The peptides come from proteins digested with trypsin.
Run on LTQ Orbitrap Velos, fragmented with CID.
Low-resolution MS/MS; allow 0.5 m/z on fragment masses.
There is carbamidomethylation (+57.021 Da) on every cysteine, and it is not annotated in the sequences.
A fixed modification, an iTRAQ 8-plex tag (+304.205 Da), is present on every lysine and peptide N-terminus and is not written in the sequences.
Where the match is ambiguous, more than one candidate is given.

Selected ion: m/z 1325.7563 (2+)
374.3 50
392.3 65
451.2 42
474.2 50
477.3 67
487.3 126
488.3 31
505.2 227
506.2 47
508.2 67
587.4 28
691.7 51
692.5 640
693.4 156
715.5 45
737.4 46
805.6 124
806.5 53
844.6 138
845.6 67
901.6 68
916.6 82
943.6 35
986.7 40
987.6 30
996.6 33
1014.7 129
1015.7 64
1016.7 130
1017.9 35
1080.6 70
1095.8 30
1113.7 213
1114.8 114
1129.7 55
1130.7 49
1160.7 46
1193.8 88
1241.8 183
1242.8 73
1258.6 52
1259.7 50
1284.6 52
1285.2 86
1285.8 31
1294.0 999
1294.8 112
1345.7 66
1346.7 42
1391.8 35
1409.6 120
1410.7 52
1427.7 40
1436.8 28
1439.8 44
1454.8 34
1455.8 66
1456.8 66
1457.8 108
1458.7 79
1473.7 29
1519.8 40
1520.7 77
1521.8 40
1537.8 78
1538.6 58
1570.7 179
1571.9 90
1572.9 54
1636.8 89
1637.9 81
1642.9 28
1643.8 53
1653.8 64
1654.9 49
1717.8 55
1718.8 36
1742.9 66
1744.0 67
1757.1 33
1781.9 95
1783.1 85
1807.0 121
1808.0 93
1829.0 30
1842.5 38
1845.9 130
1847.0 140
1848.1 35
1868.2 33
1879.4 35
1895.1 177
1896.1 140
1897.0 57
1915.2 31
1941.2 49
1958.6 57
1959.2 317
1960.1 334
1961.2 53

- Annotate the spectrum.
  y1+ at 451.2, y2+ at 508.2, y4+ at 692.5, y5+ at 805.6, y7+ at 1080.6, y8+ at 1193.8, y10+ at 1409.6, y11+ at 1537.8, y12+ at 1636.8, y14+ at 1807.0, b1+ at 392.3, b2+ at 505.2, b4+ at 715.5, b5+ at 844.6, b6+ at 901.6, b7+ at 1014.7, b8+ at 1113.7, b9+ at 1241.8, b11+ at 1457.8, b12+ at 1570.7, b13+ at 1717.8, b14+ at 1845.9, b15+ at 1959.2, y6-NH3+ at 916.6, y10-H2O+ at 1391.8, y11-H2O+ at 1519.8, y11-NH3+ at 1520.7, b2-H2O+ at 487.3, b7-H2O+ at 996.6, b8-H2O+ at 1095.8, b11-H2O+ at 1439.8, b14-NH3+ at 1829.0, b15-H2O+ at 1941.2, a2+ at 477.3, a7+ at 986.7, b2-H2O+ iso1 at 488.3, b2+ iso1 at 506.2, y4+ iso1 at 693.4, y5+ iso1 at 806.5, b5+ iso1 at 845.6, b7+ iso1 at 1015.7, b8+ iso1 at 1114.8, b9+ iso1 at 1242.8, y10+ iso1 at 1410.7, b11+ iso1 at 1458.7, y11-NH3+ iso1 at 1521.8, b12+ iso1 at 1571.9, y12+ iso1 at 1637.9, b13+ iso1 at 1718.8, y14+ iso1 at 1808.0, b14+ iso1 at 1847.0, b15+ iso1 at 1960.1

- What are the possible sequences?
  1. SIPLEGLVQSELM[Oxidation]QLPSGK (confidence 0.90)

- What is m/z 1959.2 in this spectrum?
  For m/z 1959.2, the assignment is b15+: the first 15 residues (SIPLEGLVQSELMQL), charge 1+.